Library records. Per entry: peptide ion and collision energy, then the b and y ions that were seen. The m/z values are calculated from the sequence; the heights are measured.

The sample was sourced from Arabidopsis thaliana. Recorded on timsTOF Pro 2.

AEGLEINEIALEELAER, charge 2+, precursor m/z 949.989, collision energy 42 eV
371.19 780 b4
375.20 525 y3
488.28 751 y4
500.24 387 b5
613.32 576 b6
617.33 153 y5
727.36 635 b7
746.37 977 y6
856.40 591 b8
859.45 569 y7
930.49 489 y8
1040.53 700 b10
1043.57 999 y9
1153.61 379 b11
1172.62 693 y10
1286.66 642 y11
1524.78 335 b14
1528.79 292 y13

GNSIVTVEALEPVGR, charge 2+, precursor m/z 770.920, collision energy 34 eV
372.19 675 b4
428.26 999 y4
471.26 909 b5
557.30 840 y5
572.30 62 b6
670.39 420 y6
671.37 627 b7
741.43 779 y7
870.47 613 y8
871.45 427 b9
969.54 682 y9
1070.58 282 y10
1169.65 434 y11
1282.74 551 y12

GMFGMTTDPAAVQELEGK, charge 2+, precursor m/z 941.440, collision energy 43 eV
204.13 583 y2
336.14 807 b3
524.20 866 b5
625.25 575 b6
703.36 991 y6
726.29 375 b7
802.43 416 y7
841.32 608 b8
1041.56 791 y10
1156.58 674 y11
1179.52 433 b12
1257.63 716 y12
1358.68 999 y13

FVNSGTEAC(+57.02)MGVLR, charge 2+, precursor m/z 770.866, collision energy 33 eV
448.22 999 b4
806.40 365 y7
1036.49 555 y9
1093.51 745 y10
1180.54 491 y11
1294.59 761 y12

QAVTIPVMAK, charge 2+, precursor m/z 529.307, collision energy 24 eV
400.22 76 b4
545.31 999 y5
658.40 755 y6
759.44 648 y7
858.51 473 y8

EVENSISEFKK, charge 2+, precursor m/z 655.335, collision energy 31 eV
358.16 430 b3
551.32 999 y4
638.35 805 y5
672.32 576 b6
751.43 250 y6
838.47 645 y7
1081.55 506 y9
1180.62 527 y10

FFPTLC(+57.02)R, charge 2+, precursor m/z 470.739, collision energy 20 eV
295.14 350 b2
335.15 313 y2
448.23 269 y3
549.28 494 y4
646.33 999 y5
793.40 332 y6

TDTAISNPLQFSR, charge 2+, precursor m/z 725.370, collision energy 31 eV
389.17 353 b4
502.25 579 b5
537.28 479 y4
703.33 957 b7
747.41 848 y6
800.38 554 b8
861.46 890 y7
948.49 999 y8
1061.57 764 y9
1132.61 638 y10
1233.66 109 y11
1348.69 76 y12

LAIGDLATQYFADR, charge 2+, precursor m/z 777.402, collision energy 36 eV
298.21 664 b3
355.23 778 b4
361.18 291 y3
470.26 999 b5
508.25 582 y4
583.34 670 b6
654.38 670 b7
671.31 734 y5
799.37 557 y6
900.42 651 y7
971.46 398 y8
1046.55 360 b10
1084.54 790 y9
1199.57 367 y10
1256.59 809 y11
1369.67 664 y12
1440.71 379 y13

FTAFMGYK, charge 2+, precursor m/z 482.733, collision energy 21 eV
249.12 148 b2
310.18 905 y2
320.16 952 b3
498.24 396 y4
645.31 456 y5
655.29 60 b6
716.34 999 y6
817.39 784 y7
818.35 664 b7

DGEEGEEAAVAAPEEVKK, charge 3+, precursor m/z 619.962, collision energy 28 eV
302.10 814 b3
365.21 793 y6^2+
400.73 947 y7^2+
431.14 721 b4
503.32 752 y4
521.30 623 y10^2+
632.36 427 y5
714.37 551 y14^2+
729.41 999 y6
778.89 623 y15^2+
800.45 675 y7
871.49 366 y8
888.32 510 b9
970.56 355 y9
987.39 221 b10
1041.59 247 y10
1058.43 221 b11